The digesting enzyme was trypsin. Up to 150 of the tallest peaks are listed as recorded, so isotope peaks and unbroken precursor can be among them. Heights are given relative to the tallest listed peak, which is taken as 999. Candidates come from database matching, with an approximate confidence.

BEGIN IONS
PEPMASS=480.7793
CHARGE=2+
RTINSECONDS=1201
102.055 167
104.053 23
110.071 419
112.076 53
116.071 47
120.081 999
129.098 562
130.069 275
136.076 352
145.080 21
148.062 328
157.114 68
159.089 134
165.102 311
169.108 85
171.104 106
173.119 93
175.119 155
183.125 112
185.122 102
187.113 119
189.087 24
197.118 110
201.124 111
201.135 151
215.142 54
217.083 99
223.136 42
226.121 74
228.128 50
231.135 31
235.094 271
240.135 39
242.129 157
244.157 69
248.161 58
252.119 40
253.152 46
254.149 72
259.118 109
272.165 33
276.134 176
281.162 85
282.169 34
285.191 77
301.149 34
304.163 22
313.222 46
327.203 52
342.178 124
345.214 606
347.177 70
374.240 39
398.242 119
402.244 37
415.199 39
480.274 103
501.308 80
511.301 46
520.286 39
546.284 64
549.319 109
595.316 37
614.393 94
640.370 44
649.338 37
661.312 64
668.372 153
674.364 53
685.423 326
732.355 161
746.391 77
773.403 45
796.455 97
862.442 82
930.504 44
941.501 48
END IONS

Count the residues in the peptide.
A total of 9 residues.

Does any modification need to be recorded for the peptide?
The answer is no.

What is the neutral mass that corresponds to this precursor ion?
The expression (m/z − 1.00728) × 2 evaluates to 959.544 Da.

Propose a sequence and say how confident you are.
1. FQALGVPTK (prob. 0.95)

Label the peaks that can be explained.
imm F at 120.081; y2-NH3 at 231.135; y2 at 248.161; internal GVP at 254.149; b2 at 276.134; y3-H2O at 327.203; y3 at 345.214; b3 at 347.177; y8-H2O(2+) at 398.242; y5 at 501.308; y6 at 614.393; y7 at 685.423; y8-NH3 at 796.455

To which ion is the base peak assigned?
m/z 120.081 is due to imm F, that is, the immonium ion of phenylalanine.

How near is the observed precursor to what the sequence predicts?
m/z calculated: 480.7793. Resulting error: 0.0 ppm.

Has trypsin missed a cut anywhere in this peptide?
It has none.